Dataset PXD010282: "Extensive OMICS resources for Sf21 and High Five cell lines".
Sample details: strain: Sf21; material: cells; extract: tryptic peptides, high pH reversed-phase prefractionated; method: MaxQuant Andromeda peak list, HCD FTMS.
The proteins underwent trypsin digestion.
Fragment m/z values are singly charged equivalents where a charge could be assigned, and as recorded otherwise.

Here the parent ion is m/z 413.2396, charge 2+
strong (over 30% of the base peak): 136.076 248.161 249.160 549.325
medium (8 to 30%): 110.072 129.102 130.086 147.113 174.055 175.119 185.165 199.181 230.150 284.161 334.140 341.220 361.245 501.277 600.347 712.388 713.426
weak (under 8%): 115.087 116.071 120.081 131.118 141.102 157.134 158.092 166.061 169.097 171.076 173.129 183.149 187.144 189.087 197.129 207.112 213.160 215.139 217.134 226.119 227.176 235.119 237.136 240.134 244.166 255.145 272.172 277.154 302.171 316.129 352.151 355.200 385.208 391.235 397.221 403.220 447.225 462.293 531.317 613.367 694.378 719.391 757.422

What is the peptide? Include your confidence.
LYSTLTK
Reliability: 99%

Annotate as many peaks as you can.
m/z 129.102: y1-H2O
m/z 130.086: y1-NH3
m/z 136.076: imm Y
m/z 147.113: y1
m/z 171.076: internal ST-H2O
m/z 187.144: internal TL-CO
m/z 189.087: internal ST
m/z 197.129: internal TL-H2O
m/z 215.139: internal TL
m/z 230.150: y2-H2O
m/z 248.161: y2
m/z 249.160: a2
m/z 277.154: b2
m/z 284.161: internal STL-H2O
m/z 302.171: internal STL
m/z 334.140: internal YST-H2O
m/z 352.151: internal YST
m/z 361.245: y3
m/z 403.220: internal STLT
m/z 447.225: b4-H2O
m/z 462.293: y4
m/z 531.317: y5-H2O
m/z 549.325: y5
m/z 694.378: y6-H2O
m/z 712.388: y6

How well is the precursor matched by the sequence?
A theoretical m/z of 413.2395 puts the error at +0.3 ppm.

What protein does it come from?
Myosin heavy chain 95F isoform X1 (LOC118268178, A0A9R0D2Z9, Spodoptera frugiperda), residues 896 to 902; the same sequence is also encoded elsewhere (other genes: 1).